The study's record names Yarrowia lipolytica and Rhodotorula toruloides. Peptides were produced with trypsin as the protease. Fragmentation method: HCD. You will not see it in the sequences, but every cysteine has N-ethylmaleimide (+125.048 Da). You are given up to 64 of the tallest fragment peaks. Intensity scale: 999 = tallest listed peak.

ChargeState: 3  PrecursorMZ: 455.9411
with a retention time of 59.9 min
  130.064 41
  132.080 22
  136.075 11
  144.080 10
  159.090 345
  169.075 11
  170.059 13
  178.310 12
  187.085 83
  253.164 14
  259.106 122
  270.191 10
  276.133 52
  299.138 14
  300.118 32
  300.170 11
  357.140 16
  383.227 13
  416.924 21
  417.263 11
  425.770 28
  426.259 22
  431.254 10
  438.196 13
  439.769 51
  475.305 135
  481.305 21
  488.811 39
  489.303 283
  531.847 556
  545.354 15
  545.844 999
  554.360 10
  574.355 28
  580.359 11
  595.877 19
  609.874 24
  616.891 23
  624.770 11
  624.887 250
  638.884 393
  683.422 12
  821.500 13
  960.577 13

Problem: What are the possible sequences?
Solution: LRGAGRPGIVLWA (confident, 99%)

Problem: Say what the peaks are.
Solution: 545.844 b11++; 638.884 b12++; 159.090 Imm-W; 489.303 b10++; 276.133 y2; 439.769 b9++; 253.164 b2-NH3; 383.227 b8++; 960.577 b10-NH3; 300.170 internal-LW; 431.254 b9-NH3++; 270.191 b2

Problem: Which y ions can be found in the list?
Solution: y2.

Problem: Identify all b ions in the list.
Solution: b2, b8, b9, b10, b11 and b12.

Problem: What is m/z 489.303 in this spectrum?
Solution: The signal at m/z 489.303 corresponds to b10++, namely the first 10 residues (LRGAGRPGIV), charge 2+.

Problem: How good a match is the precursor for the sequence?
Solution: The calculated m/z comes out at 455.9420, for an error of -1.9 ppm.